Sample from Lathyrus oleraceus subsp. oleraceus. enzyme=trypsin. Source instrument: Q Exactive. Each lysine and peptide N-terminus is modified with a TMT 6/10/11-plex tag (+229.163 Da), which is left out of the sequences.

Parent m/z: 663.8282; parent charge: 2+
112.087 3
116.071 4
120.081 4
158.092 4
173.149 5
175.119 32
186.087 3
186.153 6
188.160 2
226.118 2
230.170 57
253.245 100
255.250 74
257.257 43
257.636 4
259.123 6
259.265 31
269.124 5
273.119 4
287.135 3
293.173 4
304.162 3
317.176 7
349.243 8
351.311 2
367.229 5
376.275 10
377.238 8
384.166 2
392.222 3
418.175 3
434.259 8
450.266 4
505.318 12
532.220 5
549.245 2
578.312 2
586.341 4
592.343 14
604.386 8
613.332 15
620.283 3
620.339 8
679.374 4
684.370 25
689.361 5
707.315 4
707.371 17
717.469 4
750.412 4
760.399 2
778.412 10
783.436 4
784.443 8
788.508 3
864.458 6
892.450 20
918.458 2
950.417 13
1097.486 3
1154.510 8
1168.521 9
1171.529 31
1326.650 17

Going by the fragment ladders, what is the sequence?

For precursor m/z 663.8282 and charge 2+: neutral mass 1325.642 Da.

From the C-terminus, the y series, with water plus one proton (19.018) as its origin:
y1 175.119: +156.101 = R
y2 304.162: +129.043 = E
y4 549.245: +245.083 = possibly M + N (order not shown)
y5 620.283: +71.038 = A
y6 707.315: +87.032 = S
y8 950.417: +243.102 = possibly D + Q, or E + N, or G + W (order not shown)
Step from the final y ion to the whole peptide (MH+): 376.23 = F with the terminal +229.16

b series, N-terminal end first, starting from the mass of a proton (1.007):
b1 377.238: +376.231 = F with the terminal +229.16
b2 434.259: +57.021 = G
b3 620.339: +186.080 = W
b4 707.371: +87.032 = S
b5 778.412: +71.041 = A
b6 892.450: +114.038 = N
Step from the final b ion to the whole peptide (MH+ - H2O): 416.19 = unidentified residues

Joining the ladders at b 892.450 and y 304.162: 131.04 = M

The peptide comes out as FGWSANMER, calculated mass 1325.639 Da.

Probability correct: 0.99
Fragment matches: R-NH3 immonium (112.087), F immonium (120.081), y1-NH3 (158.092), y1 (175.119), whole tag (230.170), int. SAN (273.119), y2-NH3 (287.135), y2 (304.162), a1 (349.243), b1 (377.238), y3-NH3 (418.175), b2 (434.259), y4-NH3 (532.220), y4 (549.245), a3 (592.343), y5 (620.283), b3 (620.339), a4 (679.374), b4-H2O (689.361), y6 (707.315), b4 (707.371), a5 (750.412), b5-H2O (760.399), b5 (778.412), a6 (864.458), b6 (892.450), y8 (950.417), precursor (1326.650)